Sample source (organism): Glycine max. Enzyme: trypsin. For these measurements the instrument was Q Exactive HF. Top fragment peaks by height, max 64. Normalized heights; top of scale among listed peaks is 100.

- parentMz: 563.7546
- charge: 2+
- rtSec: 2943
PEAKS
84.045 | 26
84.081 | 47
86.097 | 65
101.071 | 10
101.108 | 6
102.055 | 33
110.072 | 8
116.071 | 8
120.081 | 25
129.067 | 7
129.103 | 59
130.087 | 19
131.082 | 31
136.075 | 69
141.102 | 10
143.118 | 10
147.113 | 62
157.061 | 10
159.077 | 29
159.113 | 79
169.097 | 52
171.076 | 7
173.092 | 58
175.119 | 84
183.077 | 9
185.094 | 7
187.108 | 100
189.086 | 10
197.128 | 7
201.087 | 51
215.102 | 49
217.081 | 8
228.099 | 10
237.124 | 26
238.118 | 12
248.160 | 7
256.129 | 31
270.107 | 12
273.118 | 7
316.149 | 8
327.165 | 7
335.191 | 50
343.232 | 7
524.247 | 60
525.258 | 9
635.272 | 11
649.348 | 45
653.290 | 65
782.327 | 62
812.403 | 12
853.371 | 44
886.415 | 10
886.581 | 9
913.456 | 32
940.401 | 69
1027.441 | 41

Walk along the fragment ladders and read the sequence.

The precursor at m/z 563.7546, charge 2+, has a neutral mass of 1125.495 Da.

Starting from water plus a proton (19.018), the y series reads from the C-terminus:
y1 175.119: +156.101 = R
y ion 524.247: +349.128 = a gap consistent with W + Y
y ion 653.290: +129.043 = E
y ion 782.327: +129.037 = E
y ion 853.371: +71.044 = A
y ion 940.401: +87.030 = S
y ion 1027.441: +87.040 = S
From: last y ion; to: whole peptide (MH+); difference: 99.06 = V

These singly charged ions give only part of the sequence: VSSAEE{349.128}R.

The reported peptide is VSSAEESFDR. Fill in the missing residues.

349.128: SFD, 349.127 by calculation
Calculated mass 1125.494 Da; observed 1125.495 Da.

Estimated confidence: secure
Ions assigned:
E-H2O immonium	84.045
E immonium	102.055
F immonium	120.081
int(SA-CO)	131.082
int(SA)	159.077
a2	159.113
b2-H2O	169.097
int(AE-CO)	173.092
y1	175.119
int(AE-H2O)	183.077
b2	187.108
int(ES-CO)	189.086
int(AE)	201.087
int(ES)	217.081
b3-H2O	256.129
y2-NH3	273.118
b4-H2O	327.165
y4	524.247
y5	653.290
y6	782.327
y7	853.371
y8	940.401
y9	1027.441